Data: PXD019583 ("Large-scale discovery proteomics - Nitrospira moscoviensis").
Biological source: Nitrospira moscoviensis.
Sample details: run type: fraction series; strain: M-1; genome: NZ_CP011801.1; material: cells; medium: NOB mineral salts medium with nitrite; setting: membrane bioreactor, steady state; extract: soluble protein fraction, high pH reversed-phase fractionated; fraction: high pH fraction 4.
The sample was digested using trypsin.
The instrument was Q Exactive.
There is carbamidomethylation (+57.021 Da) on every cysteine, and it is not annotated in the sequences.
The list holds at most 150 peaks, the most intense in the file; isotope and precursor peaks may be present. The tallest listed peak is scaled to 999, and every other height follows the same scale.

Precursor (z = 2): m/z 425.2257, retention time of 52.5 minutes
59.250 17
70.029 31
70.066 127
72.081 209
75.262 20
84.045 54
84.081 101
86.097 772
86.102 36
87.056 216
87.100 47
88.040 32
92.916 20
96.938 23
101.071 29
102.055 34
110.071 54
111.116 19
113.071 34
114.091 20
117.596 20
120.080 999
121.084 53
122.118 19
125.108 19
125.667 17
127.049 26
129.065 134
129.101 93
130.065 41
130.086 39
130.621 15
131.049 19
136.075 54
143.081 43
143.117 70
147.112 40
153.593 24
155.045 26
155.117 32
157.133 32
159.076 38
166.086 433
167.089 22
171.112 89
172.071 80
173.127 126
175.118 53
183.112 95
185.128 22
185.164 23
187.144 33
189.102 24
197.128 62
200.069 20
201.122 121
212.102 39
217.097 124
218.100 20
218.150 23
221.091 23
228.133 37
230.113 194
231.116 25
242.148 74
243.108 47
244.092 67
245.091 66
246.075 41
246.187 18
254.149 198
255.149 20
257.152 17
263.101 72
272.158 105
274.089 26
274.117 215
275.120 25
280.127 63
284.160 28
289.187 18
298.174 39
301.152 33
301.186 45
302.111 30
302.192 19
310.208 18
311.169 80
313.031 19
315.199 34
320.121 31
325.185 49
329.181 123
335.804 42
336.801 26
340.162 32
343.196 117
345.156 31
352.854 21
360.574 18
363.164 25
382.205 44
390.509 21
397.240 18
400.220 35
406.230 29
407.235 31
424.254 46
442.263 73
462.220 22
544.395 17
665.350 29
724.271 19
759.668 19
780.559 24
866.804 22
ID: LSAAVAGNF
Match probability: 99%
Competing matches: none found
Share of listed intensity explained: 62%; Bonds covered: 6 of 8; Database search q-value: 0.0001; Source protein: Putative Lipoprotein, TraT related (NITMOv2_4833, A0A0K2GJT5); Species: Nitrospira moscoviensis; Order not fixed by the main ion series: L1-S2, A6-G7
Assigned peaks:
imm(V): 72.081
imm(L/I): 86.097
imm(N): 87.056
imm(L/I) 13C: 87.100
internal AG-CO: 101.071
imm(F): 120.080
imm(F) 13C: 121.084
internal AG: 129.065
internal AA: 143.081
internal AV-CO: 143.117
internal SA: 159.076
y1: 166.086
y1 13C: 167.089
internal AV: 171.112
internal GN: 172.071
a2: 173.127
b2-H2O: 183.112
b2: 201.122
internal SAA-H2O: 212.102
internal VAG: 228.133
internal SAA: 230.113
internal SAA 13C: 231.116
internal AAV: 242.148
internal AGN: 243.108
b3-H2O: 254.149
y2-NH3: 263.101
b3: 272.158
y2: 280.127
a4: 315.199
y3-NH3: 320.121
b4-H2O: 325.185
internal SAAV: 329.181
b4: 343.196
b5: 442.263